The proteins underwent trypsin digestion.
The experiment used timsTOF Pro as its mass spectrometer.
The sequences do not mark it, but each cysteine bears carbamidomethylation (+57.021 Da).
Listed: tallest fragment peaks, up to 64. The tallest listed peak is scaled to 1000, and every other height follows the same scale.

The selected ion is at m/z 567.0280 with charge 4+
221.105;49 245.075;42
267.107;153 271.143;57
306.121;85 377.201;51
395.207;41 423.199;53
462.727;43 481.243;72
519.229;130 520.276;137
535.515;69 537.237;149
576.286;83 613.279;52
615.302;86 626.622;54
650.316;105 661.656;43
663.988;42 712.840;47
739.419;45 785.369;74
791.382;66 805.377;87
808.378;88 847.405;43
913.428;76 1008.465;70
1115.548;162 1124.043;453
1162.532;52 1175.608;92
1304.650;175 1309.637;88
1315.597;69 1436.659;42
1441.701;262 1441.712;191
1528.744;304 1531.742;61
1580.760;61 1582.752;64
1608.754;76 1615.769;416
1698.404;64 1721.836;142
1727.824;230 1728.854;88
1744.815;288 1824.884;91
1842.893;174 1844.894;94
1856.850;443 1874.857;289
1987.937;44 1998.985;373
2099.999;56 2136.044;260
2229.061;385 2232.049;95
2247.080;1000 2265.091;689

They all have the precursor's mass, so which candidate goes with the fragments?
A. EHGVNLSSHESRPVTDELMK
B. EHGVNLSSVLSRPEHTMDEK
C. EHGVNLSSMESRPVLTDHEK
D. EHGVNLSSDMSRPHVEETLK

Answer A: EHGVNLSSHESRPVTDELMK. Counting the matched b and y ions gives 18 for A, 14 for B, 15 for C and 13 for D.

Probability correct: 99%
Assignments: 520.276 y4, 1175.608 y10, 1304.650 y11, 1441.712 y12, 481.243 y12+++, 1528.744 y13, 1615.769 y14, 808.378 y14++, 1728.854 y15, 1842.893 y16, 1998.985 y18, 2136.044 y19, 267.107 b2, 423.199 b4, 537.237 b5, 650.316 b6, 1874.857 b17, 1987.937 b18, 712.840 y12-NH3++, 1824.884 y16-H2O, 913.428 y16-NH3++, 306.121 b3-H2O, 519.229 b5-H2O, 1315.597 b12-H2O, 1727.824 b16-H2O, 1856.850 b17-H2O, 2265.091 p, 245.075 DE internal